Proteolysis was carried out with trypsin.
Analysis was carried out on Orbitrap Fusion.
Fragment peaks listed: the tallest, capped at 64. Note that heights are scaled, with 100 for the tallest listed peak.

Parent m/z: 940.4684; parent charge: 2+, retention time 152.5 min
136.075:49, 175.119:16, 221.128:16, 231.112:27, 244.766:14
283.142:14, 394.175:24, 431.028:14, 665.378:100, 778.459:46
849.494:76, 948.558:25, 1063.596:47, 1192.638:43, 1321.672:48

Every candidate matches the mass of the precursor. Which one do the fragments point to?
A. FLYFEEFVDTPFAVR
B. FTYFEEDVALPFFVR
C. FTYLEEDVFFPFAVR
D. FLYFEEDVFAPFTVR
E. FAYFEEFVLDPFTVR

B, sequence FTYFEEDVALPFFVR. Matched b and y ions per candidate: 1 for A, 8 for B, 1 for C, 1 for D and 1 for E.

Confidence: almost certain, 99%
Peak identities: y1 at 175.119, y5 at 665.378, y6 at 778.459, y7 at 849.494, y8 at 948.558, y9 at 1063.596, y10 at 1192.638, y11 at 1321.672, b2-H2O at 231.112, b3-H2O at 394.175, a2 at 221.128, Imm-Y at 136.075